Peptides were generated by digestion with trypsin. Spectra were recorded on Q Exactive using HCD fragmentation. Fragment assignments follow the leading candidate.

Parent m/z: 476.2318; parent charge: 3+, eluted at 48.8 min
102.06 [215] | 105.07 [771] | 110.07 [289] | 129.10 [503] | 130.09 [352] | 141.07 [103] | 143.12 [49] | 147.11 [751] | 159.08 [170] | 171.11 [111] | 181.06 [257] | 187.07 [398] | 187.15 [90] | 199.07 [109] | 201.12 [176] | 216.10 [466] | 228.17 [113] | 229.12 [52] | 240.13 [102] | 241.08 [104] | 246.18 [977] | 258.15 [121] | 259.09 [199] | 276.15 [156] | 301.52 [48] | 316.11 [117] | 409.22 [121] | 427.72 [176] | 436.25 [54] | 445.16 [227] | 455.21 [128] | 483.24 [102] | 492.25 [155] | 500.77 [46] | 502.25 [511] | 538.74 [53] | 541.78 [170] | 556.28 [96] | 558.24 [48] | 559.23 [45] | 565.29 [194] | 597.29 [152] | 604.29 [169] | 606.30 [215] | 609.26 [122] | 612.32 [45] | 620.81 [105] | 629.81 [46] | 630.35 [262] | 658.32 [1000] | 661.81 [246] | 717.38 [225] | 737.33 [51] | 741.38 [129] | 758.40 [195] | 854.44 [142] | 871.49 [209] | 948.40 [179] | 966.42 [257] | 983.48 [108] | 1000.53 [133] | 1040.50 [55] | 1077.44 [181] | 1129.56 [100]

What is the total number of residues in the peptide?
Peptide length = 12 residues.

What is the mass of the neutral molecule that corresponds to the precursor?
1425.674 Da, found by subtracting 1.00728 from the m/z and multiplying the difference by 3.

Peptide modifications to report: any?
The answer is no.

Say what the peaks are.
147.11 y1 +K | 246.18 y2 +V | 604.29 y5 +NED | 717.38 y6 +L | 854.44 y7 +H | 427.72 y7²⁺ | 983.48 y8 +E | 492.25 y8²⁺ | 541.78 y9²⁺ +V | 606.30 y10²⁺ +E | 216.10 b2 +SQ | 129.10 y1-H2O | 130.09 y1-NH3 | 228.17 y2-H2O | 483.24 y8-H2O²⁺ | 597.29 y10-H2O²⁺ | 661.81 y11-NH3²⁺ | 199.07 b2-NH3 | 102.06 imm(E) | 110.07 imm(H)

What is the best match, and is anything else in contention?
SQEVEHLNEDVK, probability 99%
Likely also present: IGEEEIQKPEEK [z=3] - 171.11 b2 | 276.15 y2 | 502.25 y4 | 558.24 b5 | 630.35 y5 | 758.40 y6 | 871.49 y7 | 1000.53 y8